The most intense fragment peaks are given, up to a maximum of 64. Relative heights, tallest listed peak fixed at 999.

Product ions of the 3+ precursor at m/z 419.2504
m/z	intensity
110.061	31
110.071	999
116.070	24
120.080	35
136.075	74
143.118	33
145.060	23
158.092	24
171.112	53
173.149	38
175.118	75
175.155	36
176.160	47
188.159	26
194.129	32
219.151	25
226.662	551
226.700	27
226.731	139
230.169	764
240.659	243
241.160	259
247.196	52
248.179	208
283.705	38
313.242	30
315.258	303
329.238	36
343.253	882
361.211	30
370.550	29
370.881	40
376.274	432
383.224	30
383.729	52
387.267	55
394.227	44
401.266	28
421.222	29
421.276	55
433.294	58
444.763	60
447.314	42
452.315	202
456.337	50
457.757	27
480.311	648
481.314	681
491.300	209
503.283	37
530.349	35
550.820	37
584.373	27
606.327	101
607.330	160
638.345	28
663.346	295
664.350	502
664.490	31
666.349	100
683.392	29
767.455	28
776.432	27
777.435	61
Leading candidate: [+229.1629]-LHLGDDK[+229.1629], 99%
Modifications: a TMT 6/10/11-plex tag on the N-terminus and a TMT 6/10/11-plex tag on K7
Calculated mass: 1254.7338 Da
Error: -3.5 ppm
Bond coverage: 6 of 6
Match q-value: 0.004
Measured neutral mass: 1254.729 Da
Order not fixed by the main ion series: none
Matched peaks: 376.274 = y1, 491.300 = y2, 606.327 = y3, 663.346 = y4, 776.432 = y5, 343.253 = b1, 480.311 = b2, 240.659 = b2++, 383.224 = b5++, 315.258 = a1, 452.315 = a2, 143.118 = int(LG-CO), 171.112 = int(LG), 110.071 = imm(H), 230.169 = intact tag

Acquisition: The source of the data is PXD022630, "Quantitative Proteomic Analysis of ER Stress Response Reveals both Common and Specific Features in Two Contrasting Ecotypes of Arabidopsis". Species sampled: Arabidopsis thaliana. The sample: material: whole seedlings. Digestion enzyme: trypsin. MS instrument: Q Exactive | fragmentation: HCD.